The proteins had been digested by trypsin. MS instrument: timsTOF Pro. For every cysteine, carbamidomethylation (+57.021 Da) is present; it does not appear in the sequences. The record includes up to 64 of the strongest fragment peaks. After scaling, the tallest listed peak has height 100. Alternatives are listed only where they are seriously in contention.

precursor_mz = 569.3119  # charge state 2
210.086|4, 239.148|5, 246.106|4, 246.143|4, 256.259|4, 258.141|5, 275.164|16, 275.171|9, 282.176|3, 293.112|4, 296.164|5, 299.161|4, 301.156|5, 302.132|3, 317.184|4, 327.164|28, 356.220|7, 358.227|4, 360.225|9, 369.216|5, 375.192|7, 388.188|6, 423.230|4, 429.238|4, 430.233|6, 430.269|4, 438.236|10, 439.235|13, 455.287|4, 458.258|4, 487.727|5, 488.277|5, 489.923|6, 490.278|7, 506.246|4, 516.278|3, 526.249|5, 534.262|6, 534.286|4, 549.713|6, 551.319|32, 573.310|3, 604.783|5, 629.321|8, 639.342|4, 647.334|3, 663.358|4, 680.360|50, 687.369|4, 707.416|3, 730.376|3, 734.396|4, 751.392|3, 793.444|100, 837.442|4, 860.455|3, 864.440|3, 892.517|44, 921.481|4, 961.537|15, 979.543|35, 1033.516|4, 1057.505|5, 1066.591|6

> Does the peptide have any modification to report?
None to report.

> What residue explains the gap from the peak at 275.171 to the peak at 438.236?
The gap equals 163.065 and corresponds to tyrosine (Y), which has a residue mass of 163.063.

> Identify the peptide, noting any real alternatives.
ASSVLEIYQK
Estimated confidence: 99%

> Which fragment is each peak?
y2 (275.17), y3 (438.24), y4 (551.32), y5 (680.36), y6 (793.44), y7 (892.52), y8 (979.54), y8^2+ (490.28), y9 (1066.59), b3 (246.11), b5 (458.26), y2-NH3 (258.14), y4-NH3 (534.29), y8-H2O (961.54), b4-H2O (327.16), a5 (430.27), int(LEI) (356.22), int(VLEI) (455.29)

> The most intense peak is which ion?
You are looking at y6 at m/z 793.444, which corresponds to the last 6 residues (LEIYQK), charge 1+.

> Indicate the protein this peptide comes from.
isocitrate dehydrogenase (NADP(+)) (BKM63_11975, A0A1J7CJQ6), residues 222 to 231 (not unique: other genes encoding it, 1).